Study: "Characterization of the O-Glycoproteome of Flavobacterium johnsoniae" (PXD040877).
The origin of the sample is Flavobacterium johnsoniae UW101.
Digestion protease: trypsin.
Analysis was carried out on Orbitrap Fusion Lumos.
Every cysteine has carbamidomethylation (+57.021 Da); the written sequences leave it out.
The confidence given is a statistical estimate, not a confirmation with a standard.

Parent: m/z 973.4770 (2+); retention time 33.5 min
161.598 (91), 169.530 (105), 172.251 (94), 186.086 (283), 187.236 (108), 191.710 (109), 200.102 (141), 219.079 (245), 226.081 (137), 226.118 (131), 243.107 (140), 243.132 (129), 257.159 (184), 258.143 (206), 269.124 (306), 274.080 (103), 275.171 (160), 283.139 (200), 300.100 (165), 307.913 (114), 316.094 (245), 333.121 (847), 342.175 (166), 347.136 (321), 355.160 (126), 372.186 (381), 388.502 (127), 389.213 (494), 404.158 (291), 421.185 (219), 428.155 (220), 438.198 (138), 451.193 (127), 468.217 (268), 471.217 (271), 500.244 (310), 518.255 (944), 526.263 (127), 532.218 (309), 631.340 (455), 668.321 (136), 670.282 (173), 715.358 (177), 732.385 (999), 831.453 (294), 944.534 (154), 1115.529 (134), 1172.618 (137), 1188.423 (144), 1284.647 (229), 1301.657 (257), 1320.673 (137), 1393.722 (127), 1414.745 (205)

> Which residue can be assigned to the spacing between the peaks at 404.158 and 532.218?
Between the peaks lies a gap of 128.060, matching glutamine (Q), for which the residue mass is 128.059.

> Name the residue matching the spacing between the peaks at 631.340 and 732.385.
The gap equals 101.045 and corresponds to threonine (T), which has a residue mass of 101.048.

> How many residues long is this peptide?
The peptide has 17 residues.

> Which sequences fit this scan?
NAM[+15.9949]AQIENNLVTIENQK
P(correct): 99%

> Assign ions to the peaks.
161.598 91 none
169.530 105 none
172.251 94 none
186.086 283 b2
187.236 108 none
191.710 109 none
200.102 141 int(AQ)
219.079 245 int(AM[+15.9949])
226.081 137 none
226.118 131 none
243.107 140 int(NQ)
243.132 129 int(IE)
257.159 184 y2-H2O
258.143 206 y2-NH3
269.124 306 b3-CH4SO
274.080 103 none
275.171 160 y2
283.139 200 none
300.100 165 none
307.913 114 none
316.094 245 b3-NH3
333.121 847 b3
342.175 166 int(NNL)
347.136 321 int(M[+15.9949]AQ)
355.160 126 none
372.186 381 y3-NH3
388.502 127 none
389.213 494 y3
404.158 291 b4
421.185 219 none
428.155 220 none
438.198 138 none
451.193 127 none
468.217 268 b5-CH4SO
471.217 271 int(IENN)
500.244 310 y4-H2O
518.255 944 y4
526.263 127 none
532.218 309 b5
631.340 455 y5
668.321 136 none
670.282 173 none
715.358 177 y6-NH3
732.385 999 y6
831.453 294 y7
944.534 154 y8
1115.529 134 none
1172.618 137 y10
1188.423 144 none
1284.647 229 y11-NH3
1301.657 257 y11
1320.673 137 none
1393.722 127 none
1414.745 205 y12

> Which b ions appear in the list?
b2, b3, b4 and b5.

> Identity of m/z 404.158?
The peak at m/z 404.158 belongs to b4, i.e. the first 4 residues (NAMA), charge 1+.

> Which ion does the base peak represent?
m/z 732.385: y6, the last 6 residues (TIENQK), charge 1+.

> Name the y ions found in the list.
y2, y3, y4, y5, y6, y7, y8, y10, y11 and y12.